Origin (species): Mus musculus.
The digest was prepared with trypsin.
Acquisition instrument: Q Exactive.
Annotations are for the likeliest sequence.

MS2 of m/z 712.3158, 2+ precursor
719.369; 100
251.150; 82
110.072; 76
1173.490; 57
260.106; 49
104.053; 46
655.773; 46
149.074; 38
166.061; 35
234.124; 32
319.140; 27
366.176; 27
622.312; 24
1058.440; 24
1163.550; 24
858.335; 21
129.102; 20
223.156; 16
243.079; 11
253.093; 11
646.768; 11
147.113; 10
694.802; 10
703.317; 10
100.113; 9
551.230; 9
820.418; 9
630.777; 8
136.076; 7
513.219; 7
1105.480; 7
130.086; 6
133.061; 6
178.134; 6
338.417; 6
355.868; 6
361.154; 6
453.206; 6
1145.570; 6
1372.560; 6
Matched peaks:
319.140 y(2) +HY
513.219 y(4) +GH
858.335 y(7) +SEE
1058.440 y(9) +SI
1173.490 y(10) +D
655.773 y(11)(2+) +H
251.150 b(2) +LH
366.176 b(3) +D
453.206 b(4) +S
1105.480 b(10)
646.768 y(11)-H2O(2+)
223.156 a(2)
703.317 parent-H2O(2+)
253.093 int(HD)
110.072 imm(H)
136.076 imm(Y)
Shortlist: {"LHDSISEEGHHY": "99%"}
Molecular formula: C61H86N18O22
Matched intensity: 47%
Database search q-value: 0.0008
Protein match: Calcium/calmodulin-dependent protein kinase type II subunit alpha (Camk2a, P11798)
Protein positions: 75-86
Species: Mus musculus
Observed mass: 1422.617 Da